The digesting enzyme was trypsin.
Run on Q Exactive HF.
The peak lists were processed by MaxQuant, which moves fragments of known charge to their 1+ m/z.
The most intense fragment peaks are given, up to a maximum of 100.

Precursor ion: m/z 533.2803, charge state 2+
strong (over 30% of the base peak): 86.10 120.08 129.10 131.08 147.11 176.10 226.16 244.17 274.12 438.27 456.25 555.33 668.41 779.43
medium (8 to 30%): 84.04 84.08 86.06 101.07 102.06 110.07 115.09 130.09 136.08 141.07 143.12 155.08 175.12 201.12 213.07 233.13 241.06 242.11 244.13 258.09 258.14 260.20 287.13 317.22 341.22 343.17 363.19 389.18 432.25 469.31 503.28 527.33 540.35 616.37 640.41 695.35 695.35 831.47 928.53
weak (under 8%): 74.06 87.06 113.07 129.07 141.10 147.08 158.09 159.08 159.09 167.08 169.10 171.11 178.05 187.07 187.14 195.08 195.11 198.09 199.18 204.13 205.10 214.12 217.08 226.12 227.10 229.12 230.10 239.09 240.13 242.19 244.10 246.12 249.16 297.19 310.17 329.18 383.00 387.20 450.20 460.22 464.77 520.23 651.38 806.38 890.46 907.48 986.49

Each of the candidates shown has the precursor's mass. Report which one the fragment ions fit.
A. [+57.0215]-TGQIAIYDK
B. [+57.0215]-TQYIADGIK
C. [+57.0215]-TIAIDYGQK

Option B. How many b and y ions does each candidate match? 3 for A, 10 for B and 3 for C.

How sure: good, 90%
Fragment matches: 147.11 = y1; 260.20 = y2; 317.22 = y3; 503.28 = y5; 616.37 = y6; 779.43 = y7; 907.48 = y8; 159.08 = b1; 287.13 = b2; 450.20 = b3; 129.10 = y1-H2O; 130.09 = y1-NH3; 242.19 = y2-H2O; 890.46 = y8-NH3; 131.08 = a1; 74.06 = immonium T; 84.04 = immonium Q-NH3; 84.08 = immonium K-NH3; 86.10 = immonium L/I; 101.07 = immonium Q; 136.08 = immonium Y